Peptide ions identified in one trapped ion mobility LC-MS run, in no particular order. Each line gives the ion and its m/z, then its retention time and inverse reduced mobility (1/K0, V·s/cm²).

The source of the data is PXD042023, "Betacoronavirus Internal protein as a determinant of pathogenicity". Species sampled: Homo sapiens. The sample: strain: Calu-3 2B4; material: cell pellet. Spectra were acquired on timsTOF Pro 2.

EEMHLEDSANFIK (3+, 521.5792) RT 33.3 min; 1/K0 = 0.815
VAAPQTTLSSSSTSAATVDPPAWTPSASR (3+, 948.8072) RT 39.2 min; 1/K0 = 1.040
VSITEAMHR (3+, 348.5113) RT 19.8 min; 1/K0 = 0.702
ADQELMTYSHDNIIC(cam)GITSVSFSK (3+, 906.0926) RT 45.9 min; 1/K0 = 1.007
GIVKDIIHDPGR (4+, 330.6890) RT 23.6 min; 1/K0 = 0.725
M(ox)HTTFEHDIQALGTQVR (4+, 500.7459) RT 31.3 min; 1/K0 = 0.808
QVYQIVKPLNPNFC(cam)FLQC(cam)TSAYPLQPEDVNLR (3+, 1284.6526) RT 50.5 min; 1/K0 = 1.185
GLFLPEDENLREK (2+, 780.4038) RT 34.0 min; 1/K0 = 1.055
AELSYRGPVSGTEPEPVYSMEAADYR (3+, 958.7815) RT 38.9 min; 1/K0 = 1.018
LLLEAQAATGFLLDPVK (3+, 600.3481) RT 51.9 min; 1/K0 = 0.890
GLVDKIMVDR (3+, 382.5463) RT 31.9 min; 1/K0 = 0.737
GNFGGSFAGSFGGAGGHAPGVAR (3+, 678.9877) RT 33.3 min; 1/K0 = 0.951
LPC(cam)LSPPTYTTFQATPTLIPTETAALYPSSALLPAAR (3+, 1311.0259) RT 55.0 min; 1/K0 = 1.188
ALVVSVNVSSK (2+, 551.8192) RT 29.6 min; 1/K0 = 0.872
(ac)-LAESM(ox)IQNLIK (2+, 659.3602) RT 32.3 min; 1/K0 = 0.974
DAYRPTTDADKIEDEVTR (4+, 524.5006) RT 28.8 min; 1/K0 = 0.822
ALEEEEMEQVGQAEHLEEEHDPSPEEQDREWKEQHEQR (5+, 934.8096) RT 32.4 min; 1/K0 = 1.064
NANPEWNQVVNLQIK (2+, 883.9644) RT 42.0 min; 1/K0 = 1.103
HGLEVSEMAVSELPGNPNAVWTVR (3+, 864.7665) RT 45.8 min; 1/K0 = 0.993
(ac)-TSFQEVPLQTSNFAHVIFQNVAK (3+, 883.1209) RT 54.0 min; 1/K0 = 1.104
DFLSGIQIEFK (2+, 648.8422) RT 50.2 min; 1/K0 = 0.959
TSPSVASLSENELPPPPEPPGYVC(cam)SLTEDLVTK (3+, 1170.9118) RT 51.1 min; 1/K0 = 1.160
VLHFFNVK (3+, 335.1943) RT 31.0 min; 1/K0 = 0.722
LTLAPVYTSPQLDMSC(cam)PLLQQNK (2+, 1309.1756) RT 49.0 min; 1/K0 = 1.346
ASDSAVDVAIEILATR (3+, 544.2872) RT 52.3 min; 1/K0 = 0.865
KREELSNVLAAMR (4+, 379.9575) RT 29.5 min; 1/K0 = 0.753
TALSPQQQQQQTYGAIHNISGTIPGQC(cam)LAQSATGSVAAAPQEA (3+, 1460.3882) RT 43.9 min; 1/K0 = 1.307
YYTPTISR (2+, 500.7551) RT 23.8 min; 1/K0 = 0.829
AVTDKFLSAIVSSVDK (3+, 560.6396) RT 47.3 min; 1/K0 = 0.787
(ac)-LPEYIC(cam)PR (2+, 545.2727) RT 14.7 min; 1/K0 = 0.859
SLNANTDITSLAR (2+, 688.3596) RT 33.1 min; 1/K0 = 0.971
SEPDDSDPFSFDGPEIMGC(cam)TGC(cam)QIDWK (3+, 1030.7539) RT 50.5 min; 1/K0 = 1.023
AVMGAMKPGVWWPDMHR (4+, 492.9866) RT 39.9 min; 1/K0 = 0.829
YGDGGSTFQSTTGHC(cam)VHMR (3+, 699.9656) RT 19.4 min; 1/K0 = 0.903
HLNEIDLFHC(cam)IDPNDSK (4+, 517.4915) RT 39.3 min; 1/K0 = 0.822
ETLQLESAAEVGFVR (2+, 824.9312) RT 42.3 min; 1/K0 = 1.080
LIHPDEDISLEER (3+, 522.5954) RT 30.4 min; 1/K0 = 0.791
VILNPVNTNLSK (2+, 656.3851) RT 32.9 min; 1/K0 = 0.982
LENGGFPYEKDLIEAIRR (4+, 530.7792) RT 42.4 min; 1/K0 = 0.814
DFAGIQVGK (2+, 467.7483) RT 30.9 min; 1/K0 = 0.798
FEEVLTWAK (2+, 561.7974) RT 39.1 min; 1/K0 = 0.902
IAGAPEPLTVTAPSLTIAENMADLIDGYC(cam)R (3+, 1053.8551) RT 57.7 min; 1/K0 = 1.044
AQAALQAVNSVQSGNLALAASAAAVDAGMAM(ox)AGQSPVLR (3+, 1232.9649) RT 51.8 min; 1/K0 = 1.259
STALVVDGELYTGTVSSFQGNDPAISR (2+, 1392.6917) RT 45.9 min; 1/K0 = 1.373